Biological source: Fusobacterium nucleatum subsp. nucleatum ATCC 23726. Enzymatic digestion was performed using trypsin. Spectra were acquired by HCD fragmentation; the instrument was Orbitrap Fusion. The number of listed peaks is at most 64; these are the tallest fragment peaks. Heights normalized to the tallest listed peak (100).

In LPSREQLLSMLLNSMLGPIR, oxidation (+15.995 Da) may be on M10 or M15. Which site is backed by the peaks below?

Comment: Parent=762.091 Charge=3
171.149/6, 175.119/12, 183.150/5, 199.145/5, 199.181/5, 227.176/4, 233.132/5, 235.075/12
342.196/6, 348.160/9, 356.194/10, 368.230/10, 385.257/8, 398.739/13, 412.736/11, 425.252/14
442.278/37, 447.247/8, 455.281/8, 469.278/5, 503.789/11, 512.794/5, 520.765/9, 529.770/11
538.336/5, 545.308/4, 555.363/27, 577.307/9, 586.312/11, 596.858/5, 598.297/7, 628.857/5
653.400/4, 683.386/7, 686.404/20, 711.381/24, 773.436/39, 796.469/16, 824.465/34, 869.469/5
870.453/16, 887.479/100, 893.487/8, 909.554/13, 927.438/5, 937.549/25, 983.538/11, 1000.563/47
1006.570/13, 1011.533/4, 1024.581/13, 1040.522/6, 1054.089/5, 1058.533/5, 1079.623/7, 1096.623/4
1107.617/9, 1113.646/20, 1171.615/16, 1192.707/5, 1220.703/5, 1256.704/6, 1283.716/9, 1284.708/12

It sits on M10: LPSREQLLSM[Oxidation]LLNSMLGPIR. A modification at M10 accounts for y7 at 773.436, y8 at 887.479 and y9 at 1000.563, whereas one at M15 does not.

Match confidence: 99%
Explained peaks: 887.48 = y8 | 1000.56 = y9 | 773.44 = y7 | 442.28 = y4 | 824.47 = b7 | 555.36 = y5 | 937.55 = b8 | 711.38 = b6 | 686.40 = y6 | 1113.65 = y10 | 870.45 = y8-NH3 | 1171.62 = b10 | 796.47 = a7 | 425.25 = y4-NH3 | 909.55 = a8 | 1006.57 = b9-H2O | 1024.58 = b9 | 175.12 = y1 | 235.08 = internal SM[Oxidation] | 1284.71 = b11 | 412.74 = b7++ | 586.31 = b10++ | 503.79 = b9-H2O++ | 983.54 = y9-NH3 | 368.23 = y3-NH3 | 356.19 = b6++ | 1107.62 = b10-CH4SO | 1283.72 = y12-CH4SO | 577.31 = b10-H2O++ | 348.16 = internal LSM[Oxidation] | 385.26 = y3 | 598.30 = internal PSREQ | 683.39 = a6 | 1256.70 = a11 | 512.79 = b9++ | 538.34 = y5-NH3 | 869.47 = y8-H2O | 469.28 = b8++ | 183.15 = a2 | 1220.70 = b11-CH4SO | 199.18 = internal LL-CO | 1096.62 = y10-NH3 | 227.18 = internal LL